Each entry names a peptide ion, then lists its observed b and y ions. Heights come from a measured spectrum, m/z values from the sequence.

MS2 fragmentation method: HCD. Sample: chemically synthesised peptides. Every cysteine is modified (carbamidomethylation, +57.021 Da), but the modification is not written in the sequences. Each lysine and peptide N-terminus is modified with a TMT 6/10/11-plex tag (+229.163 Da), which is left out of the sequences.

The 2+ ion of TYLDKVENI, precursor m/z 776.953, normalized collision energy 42
132.102 1 y1
246.145 3 y2
331.218 73 b1
494.281 52 b2
540.329 28 b5^2
589.863 12 b6^2
607.365 28 b3
654.384 19 b7^2
711.406 10 b8^2
722.392 100 b4
831.514 24 y5
946.541 9 y6
1059.625 4 y7
1222.688 6 y8

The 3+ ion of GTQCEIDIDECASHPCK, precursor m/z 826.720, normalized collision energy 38
287.192 2 b1
317.183 9 y3^2
376.276 19 y1
385.713 6 y4^2
388.239 4 b2
429.229 2 y5^2
464.747 1 y6^2
516.298 10 b3
536.306 14 y2
544.763 3 y7^2
609.284 3 y8^2
633.359 100 y3
676.329 6 b4
723.339 2 y10^2
770.418 4 y4
805.371 20 b5
857.450 5 y5
918.455 10 b6
928.487 3 y6
1033.482 25 b7
1088.518 1 y7
1146.566 5 b8
1217.560 1 y8
1261.593 8 b9
1332.587 1 y9
1390.636 4 b10
1550.666 1 b11
1708.736 2 b13

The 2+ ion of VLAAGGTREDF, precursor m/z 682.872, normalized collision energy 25
166.086 2 y1
281.113 2 y2
329.239 18 b1
442.323 10 b2
478.298 6 b8^2
513.360 8 b3
542.819 6 b9^2
584.397 9 b4
600.333 100 b10^2
641.418 3 b5
698.440 2 b6
781.348 4 y7
799.488 2 b7
852.385 4 y8
923.422 8 y9
1036.506 12 y10

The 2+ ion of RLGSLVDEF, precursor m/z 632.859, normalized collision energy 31
166.086 7 y1
322.208 2 b4^2
378.750 5 b5^2
386.271 2 b1
410.156 1 y3
428.284 8 b6^2
485.798 100 b7^2
550.319 31 b8^2
643.409 1 b4
756.493 5 b5
855.561 5 b6
970.588 7 b7
1099.631 2 b8

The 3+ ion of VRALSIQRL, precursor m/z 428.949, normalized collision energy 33
132.102 20 y1
243.174 60 b2^2
288.203 40 y2
378.750 60 b5^2
416.262 80 y3
435.292 80 b6^2
499.321 100 b7^2
529.346 40 y4
616.378 100 y5

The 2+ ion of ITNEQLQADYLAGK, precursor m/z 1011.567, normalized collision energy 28
343.254 60 b1
376.276 25 y1
433.297 62 y2
444.302 30 b2
504.334 66 y3
558.345 20 b3
617.418 32 y4
687.387 39 b4
780.482 100 y5
815.446 49 b5
895.509 35 y6
928.530 40 b6
966.546 50 y7
1056.589 46 b7
1094.604 49 y8
1127.626 21 b8
1207.688 29 y9
1242.653 85 b9
1335.747 15 y10
1405.716 16 b10
1518.800 21 b11
1578.833 13 y12
1589.837 23 b12
1679.880 21 y13

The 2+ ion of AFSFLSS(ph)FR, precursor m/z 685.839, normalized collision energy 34
175.119 72 y1
301.207 76 b1
322.187 100 y2
448.276 25 b2
535.308 31 b3
682.376 74 b4
795.460 92 b5
882.492 8 b6

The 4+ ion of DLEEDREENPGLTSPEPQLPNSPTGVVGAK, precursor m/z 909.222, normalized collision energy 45
345.197 33 b1
376.276 77 y1
447.313 29 y2
458.281 10 b2
494.251 9 b6^2
504.334 100 y3
587.324 18 b3
603.403 86 y4
623.293 16 b8^2
680.315 32 b9^2
702.471 11 y5
716.366 16 b4
757.352 44 b11^2
759.493 24 y6
813.894 13 b12^2
831.393 23 b5
860.540 11 y7
864.418 14 b13^2
907.934 17 b14^2
957.593 30 y8
1020.982 14 b16^2
1255.721 13 y11
1359.623 11 b9

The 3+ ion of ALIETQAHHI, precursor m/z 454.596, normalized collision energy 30
132.102 3 y1
239.132 3 y4^2
269.161 33 y2
301.207 13 b1
303.161 2 y5^2
353.685 13 y6^2
406.220 16 y3
414.291 100 b2
418.206 2 y7^2
477.257 22 y4
527.375 64 b3
547.314 2 b8^2
605.315 8 y5
615.843 4 b9^2
656.418 33 b4
706.363 16 y6
757.466 5 b5
835.406 5 y7
956.561 1 b7

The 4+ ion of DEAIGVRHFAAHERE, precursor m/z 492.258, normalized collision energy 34
148.060 9 y1
285.635 34 y4^2
287.140 2 y7^3
304.162 13 y2
321.154 13 y5^2
345.197 19 b1
356.672 5 y6^2
369.875 8 b8^3
418.898 10 b9^3
430.206 4 y7^2
433.204 27 y3
436.890 2 y11^3
442.577 8 b10^3
466.256 5 b11^3
474.240 40 b2
474.585 2 y12^3
485.780 40 b7^2
498.264 2 y13^3
498.736 3 y8^2
511.942 2 b12^3
545.277 62 b3
554.309 100 b8^2
570.263 38 y4
576.786 1 y9^2
626.321 6 y10^2
627.843 17 b9^2
641.300 32 y5
654.831 65 y11^2
658.361 4 b4
663.362 27 b10^2
698.880 23 b11^2
711.373 11 y12^2
712.337 13 y6
715.382 4 b5
746.892 2 y13^2
811.413 2 y14^2
814.451 2 b6
859.406 3 y7
970.552 1 b7
996.465 3 y8

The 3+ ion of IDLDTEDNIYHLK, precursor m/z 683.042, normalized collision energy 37
313.713 41 y3^2
343.254 10 b1
376.276 93 y1
395.245 14 y4^2
458.281 24 b2
489.360 100 y2
508.808 3 y6^2
571.365 14 b3
626.419 66 y3
686.392 46 b4
738.880 10 y10^2
779.883 3 b11^2
787.440 22 b5
789.482 42 y4
852.936 3 y12^2
902.566 3 y5
916.482 15 b6
1016.609 2 y6
1031.509 49 b7
1131.636 2 y7
1145.552 59 b8
1258.636 15 b9
1421.700 10 b10
1476.753 2 y10

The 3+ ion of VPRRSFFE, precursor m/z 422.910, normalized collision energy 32
148.060 100 y1
291.700 13 b3^2
295.129 47 y2
329.239 43 b1
369.750 10 b4^2
469.746 27 y7^2
486.801 17 b6^2
560.335 7 b7^2
685.330 7 y5

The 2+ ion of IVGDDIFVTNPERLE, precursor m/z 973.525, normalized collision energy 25
343.254 100 b1
417.246 37 y3
442.323 56 b2
499.344 10 b3
614.371 94 b4
643.341 31 y5
729.398 96 b5
757.384 12 y6
842.482 18 b6
843.457 43 b13^2
858.432 17 y7
899.999 55 b14^2
957.500 12 y8
989.551 15 b7
1088.619 17 b8
1104.568 12 y9
1189.667 5 b9
1217.652 34 y10
1303.710 12 b10
1332.679 22 y11
1504.728 5 y13
1603.796 10 y14

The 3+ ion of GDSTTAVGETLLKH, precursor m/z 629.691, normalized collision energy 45
156.077 100 y1
257.171 11 y2^2
287.192 10 b1
313.713 8 y3^2
370.255 3 y4^2
402.219 62 b2
489.251 33 b3
513.335 51 y2
590.298 40 b4
626.419 19 y3
691.346 68 b5
739.503 6 y4
762.383 69 b6
840.550 3 y5
861.452 12 b7
918.473 11 b8
1026.615 3 y7
1047.516 5 b9
1148.563 2 b10